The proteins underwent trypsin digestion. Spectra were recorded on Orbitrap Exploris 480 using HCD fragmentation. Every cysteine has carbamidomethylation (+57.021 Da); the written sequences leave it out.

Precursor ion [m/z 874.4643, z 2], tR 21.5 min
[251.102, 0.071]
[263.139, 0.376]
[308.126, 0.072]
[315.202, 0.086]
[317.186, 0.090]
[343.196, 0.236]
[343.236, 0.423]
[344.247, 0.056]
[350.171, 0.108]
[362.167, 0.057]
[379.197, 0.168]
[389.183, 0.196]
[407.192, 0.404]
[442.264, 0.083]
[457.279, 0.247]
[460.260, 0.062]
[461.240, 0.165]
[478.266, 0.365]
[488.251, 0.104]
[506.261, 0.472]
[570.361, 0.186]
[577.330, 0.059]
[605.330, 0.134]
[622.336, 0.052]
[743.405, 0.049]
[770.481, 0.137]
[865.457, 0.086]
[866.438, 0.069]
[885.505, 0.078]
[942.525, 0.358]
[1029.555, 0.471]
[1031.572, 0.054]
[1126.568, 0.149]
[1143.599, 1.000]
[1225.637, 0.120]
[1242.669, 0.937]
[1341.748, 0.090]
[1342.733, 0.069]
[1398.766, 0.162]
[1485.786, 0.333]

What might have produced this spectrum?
{"VYSGVVNSGDTVLNPVK": "secure, 99%"}

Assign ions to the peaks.
343.236 y3
457.279 y4
570.361 y5
770.481 y7
885.505 y8
942.525 y9
1029.555 y10
1143.599 y11
1242.669 y12
1341.748 y13
1398.766 y14
1485.786 y15
743.405 y15²⁺
263.139 b2
350.171 b3
407.192 b4
506.261 b5
605.330 b6
1126.568 y11-NH3
1225.637 y12-NH3
389.183 b4-H2O
488.251 b5-H2O
379.197 a4
478.266 a5
865.457 prec-H2O²⁺
251.102 int YS
308.126 int YSG
343.196 int SGVV

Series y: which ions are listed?
y3, y4, y5, y7, y8, y9, y10, y11, y12, y13, y14 and y15.

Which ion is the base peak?
At m/z 1143.599: y11, corresponding to the last 11 residues (NSGDTVLNPVK), charge 1+.

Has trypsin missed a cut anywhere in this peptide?
None present.